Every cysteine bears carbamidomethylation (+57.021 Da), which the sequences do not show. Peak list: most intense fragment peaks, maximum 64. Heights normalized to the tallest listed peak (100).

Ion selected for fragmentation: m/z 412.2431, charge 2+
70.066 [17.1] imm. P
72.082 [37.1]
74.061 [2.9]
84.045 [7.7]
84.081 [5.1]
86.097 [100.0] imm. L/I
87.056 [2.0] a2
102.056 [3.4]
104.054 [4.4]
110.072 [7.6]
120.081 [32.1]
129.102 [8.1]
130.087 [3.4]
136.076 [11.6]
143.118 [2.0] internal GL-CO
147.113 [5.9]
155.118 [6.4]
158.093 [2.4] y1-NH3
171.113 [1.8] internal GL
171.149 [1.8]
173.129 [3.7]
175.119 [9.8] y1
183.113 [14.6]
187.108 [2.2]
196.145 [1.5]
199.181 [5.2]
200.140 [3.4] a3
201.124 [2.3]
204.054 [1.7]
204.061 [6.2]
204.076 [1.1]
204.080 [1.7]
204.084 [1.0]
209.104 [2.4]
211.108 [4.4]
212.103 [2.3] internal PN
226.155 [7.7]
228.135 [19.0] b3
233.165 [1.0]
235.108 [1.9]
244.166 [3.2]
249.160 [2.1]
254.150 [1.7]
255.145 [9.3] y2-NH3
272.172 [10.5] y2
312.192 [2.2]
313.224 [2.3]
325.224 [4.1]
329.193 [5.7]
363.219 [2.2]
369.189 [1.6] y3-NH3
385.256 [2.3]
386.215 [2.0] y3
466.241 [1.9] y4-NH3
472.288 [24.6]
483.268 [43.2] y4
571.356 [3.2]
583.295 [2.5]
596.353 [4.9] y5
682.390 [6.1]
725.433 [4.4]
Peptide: GGLLPNPR (confidence 0.98)
Modifications: none
Molecular formula: C36H62N12O10
Mass error: +0.6 ppm
Explained intensity: 47%
Cleavages seen: 5 of 7
Observed mass: 822.472 Da
Order not shown by the fragments: G1-L3

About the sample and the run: Protein cleavage by trypsin. Acquisition was done on Q Exactive.